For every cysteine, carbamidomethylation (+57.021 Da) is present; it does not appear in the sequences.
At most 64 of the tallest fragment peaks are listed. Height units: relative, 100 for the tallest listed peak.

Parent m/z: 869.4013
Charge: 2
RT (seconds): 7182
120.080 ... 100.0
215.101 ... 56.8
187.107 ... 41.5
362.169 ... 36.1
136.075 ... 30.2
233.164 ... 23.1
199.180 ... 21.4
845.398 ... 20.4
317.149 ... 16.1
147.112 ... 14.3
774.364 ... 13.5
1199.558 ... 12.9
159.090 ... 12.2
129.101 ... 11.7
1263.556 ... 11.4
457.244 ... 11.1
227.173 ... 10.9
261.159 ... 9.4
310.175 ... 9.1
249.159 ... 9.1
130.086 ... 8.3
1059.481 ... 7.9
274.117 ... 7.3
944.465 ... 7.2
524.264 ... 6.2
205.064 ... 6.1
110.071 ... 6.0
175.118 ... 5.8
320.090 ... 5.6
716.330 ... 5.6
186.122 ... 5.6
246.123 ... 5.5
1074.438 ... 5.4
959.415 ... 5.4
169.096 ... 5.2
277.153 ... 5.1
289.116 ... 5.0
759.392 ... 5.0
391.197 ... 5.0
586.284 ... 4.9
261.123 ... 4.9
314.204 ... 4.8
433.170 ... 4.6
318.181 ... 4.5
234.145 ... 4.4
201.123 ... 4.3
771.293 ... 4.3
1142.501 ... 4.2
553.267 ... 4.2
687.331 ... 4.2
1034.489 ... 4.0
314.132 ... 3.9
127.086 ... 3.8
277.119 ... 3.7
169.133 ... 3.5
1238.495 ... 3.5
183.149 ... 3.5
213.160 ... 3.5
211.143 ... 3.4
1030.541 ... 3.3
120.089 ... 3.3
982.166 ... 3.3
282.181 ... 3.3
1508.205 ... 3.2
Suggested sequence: DVFLGM(ox)DVASTEFYK
Confidence in the match: 99%
Elemental formula: C79H116N16O26S; Calculated mass: 1736.7967 Da; Matched intensity: 66%; Cleavages seen: 11 of 14; Precursor neutral mass: 1736.788 Da; Residues the ladder does not order: D1-V2, G5-D7
Fragment ions: 147.112: y1; 310.175: y2; 457.244: y3; 586.284: y4; 687.331: y5; 774.364: y6; 845.398: y7; 944.465: y8; 1263.556: y11; 215.101: b2; 362.169: b3; 129.101: y1-H2O; 130.086: y1-NH3; 1199.558: y11-CH4SO; 187.107: a2; 205.064: internal-GM(ox); 233.164: internal-FL-CO; 261.159: internal-FL; 277.119: internal-EF; 318.181: internal-FLG; 320.090: internal-GM(ox)D; 433.170: internal-LGM(ox)D; 120.080: immonium F; 136.075: immonium Y

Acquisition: Proteolysis was carried out with trypsin. Setup: Q Exactive, HCD.